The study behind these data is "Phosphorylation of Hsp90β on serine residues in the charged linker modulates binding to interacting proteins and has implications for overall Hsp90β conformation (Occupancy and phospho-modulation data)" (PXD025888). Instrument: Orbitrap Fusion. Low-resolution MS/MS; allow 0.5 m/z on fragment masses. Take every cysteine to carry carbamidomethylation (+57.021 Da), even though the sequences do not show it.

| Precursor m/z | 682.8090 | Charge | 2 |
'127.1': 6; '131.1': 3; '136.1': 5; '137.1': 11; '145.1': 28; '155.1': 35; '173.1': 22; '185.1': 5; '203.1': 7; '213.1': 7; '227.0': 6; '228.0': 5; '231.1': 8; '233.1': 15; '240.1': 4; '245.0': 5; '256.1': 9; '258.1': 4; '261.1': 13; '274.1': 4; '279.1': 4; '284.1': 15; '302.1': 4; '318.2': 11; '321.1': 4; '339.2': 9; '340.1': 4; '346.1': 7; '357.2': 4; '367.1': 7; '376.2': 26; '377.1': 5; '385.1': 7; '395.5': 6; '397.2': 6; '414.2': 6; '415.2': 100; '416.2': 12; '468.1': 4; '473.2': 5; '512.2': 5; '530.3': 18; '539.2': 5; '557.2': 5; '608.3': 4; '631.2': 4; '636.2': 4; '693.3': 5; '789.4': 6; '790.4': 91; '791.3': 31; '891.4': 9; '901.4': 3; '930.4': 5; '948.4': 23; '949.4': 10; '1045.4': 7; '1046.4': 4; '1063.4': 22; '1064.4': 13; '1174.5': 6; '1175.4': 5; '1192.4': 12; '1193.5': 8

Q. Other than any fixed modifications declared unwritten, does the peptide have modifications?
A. Yes, list a heavy SILAC label on K12.

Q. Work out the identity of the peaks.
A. 155.1 y1 +K[Label:13C(6)15N(2)], 318.2 y2 +Y, 415.2 y3 +P, 530.3 y4 +D, 693.3 y5 +Y, 790.4 y6 +P, 891.4 y7 +T, 948.4 y8 +G, 1063.4 y9 +D, 173.1 b2 +AT, 302.1 b3 +E, 137.1 y1-H2O, 397.2 y3-H2O, 512.2 y4-H2O, 930.4 y8-H2O, 1045.4 y9-H2O, 1174.5 y10-H2O, 284.1 b3-H2O, 557.2 b6-H2O, 145.1 a2, 274.1 a3, 1192.4 y10 or b11-H2O, 136.1 imm. Y, 416.2 y3 iso1, 791.3 y6 iso1, 949.4 y8 iso1, 1064.4 y9 iso1

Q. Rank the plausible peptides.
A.
1) ATEDGTPYDPYK[Label:13C(6)15N(2)] (prob. 0.99)

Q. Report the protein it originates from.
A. Oxysterol-binding protein 1 (OSBP, P22059), residues 757 to 768.

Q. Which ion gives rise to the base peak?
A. The annotation at m/z 415.2 is y3, which stands for the last 3 residues (PYK), charge 1+.

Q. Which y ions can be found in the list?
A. y1, y2, y3, y4, y5, y6, y7, y8 and y9.